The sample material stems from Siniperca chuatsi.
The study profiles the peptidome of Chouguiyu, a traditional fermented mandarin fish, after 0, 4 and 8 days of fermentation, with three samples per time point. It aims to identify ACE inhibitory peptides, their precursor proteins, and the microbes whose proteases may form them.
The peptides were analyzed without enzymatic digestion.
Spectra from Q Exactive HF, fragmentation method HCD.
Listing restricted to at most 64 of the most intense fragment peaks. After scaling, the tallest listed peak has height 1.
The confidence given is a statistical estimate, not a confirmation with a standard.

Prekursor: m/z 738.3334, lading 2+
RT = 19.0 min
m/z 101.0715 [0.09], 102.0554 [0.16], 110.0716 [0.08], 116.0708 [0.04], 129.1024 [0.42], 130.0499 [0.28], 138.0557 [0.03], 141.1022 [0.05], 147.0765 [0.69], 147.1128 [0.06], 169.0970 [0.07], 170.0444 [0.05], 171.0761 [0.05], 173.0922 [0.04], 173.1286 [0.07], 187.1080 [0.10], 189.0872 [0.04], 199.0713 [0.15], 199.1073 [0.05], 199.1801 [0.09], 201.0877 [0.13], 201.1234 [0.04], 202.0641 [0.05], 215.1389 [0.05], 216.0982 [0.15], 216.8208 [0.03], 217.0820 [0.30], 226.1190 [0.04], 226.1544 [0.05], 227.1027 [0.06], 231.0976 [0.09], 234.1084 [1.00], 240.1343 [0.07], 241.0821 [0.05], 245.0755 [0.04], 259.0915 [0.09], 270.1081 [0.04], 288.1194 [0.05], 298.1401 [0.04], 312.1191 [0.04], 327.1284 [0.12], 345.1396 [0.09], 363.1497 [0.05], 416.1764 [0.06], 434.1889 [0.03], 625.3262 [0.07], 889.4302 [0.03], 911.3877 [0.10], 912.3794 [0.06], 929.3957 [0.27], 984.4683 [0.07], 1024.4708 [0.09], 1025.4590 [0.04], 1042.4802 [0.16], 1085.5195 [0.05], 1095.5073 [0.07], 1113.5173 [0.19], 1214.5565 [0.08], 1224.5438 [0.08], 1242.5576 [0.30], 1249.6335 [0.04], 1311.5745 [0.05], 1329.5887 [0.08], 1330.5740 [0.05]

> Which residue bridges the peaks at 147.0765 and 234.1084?
With a residue mass of 87.0320, serine (S) matches the gap of 87.0319.

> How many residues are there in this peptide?
It contains 13 residues.

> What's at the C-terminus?
The residue is glutamine (Q).

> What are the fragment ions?
147.0765 y1, 234.1084 y2, 363.1497 y3, 434.1889 y4, 889.4302 y8, 259.0915 b2, 929.3957 b8, 1042.4802 b9, 1113.5173 b10, 1242.5576 b11, 1329.5887 b12, 130.0499 y1-NH3, 216.0982 y2-H2O, 217.0820 y2-NH3, 345.1396 y3-H2O, 416.1764 y4-H2O, 241.0821 b2-H2O, 312.1191 b3-H2O, 911.3877 b8-H2O, 1024.4708 b9-H2O, 1025.4590 b9-NH3, 1095.5073 b10-H2O, 1224.5438 b11-H2O, 1311.5745 b12-H2O, 102.0554 a1, 231.0976 a2, 1085.5195 a10, 1214.5565 a11, 173.0922 EA-CO internal, 201.0877 EA internal, 270.1081 AES-H2O internal, 288.1194 AES internal, 101.0715 imm Q

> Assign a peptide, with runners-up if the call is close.
EEAQERADIAESQ
Chance of being right: 99%
Other contenders: none found

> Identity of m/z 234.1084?
m/z 234.1084 is assigned as y2, that is, the last 2 residues (SQ), charge 1+.

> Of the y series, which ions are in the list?
y1, y2, y3, y4 and y8.

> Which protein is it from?
Fast skeletal muscle myosin heavy chain isoform 2 (G0YU49), residues 1907 to 1919; number of other genes with the same peptide: 3.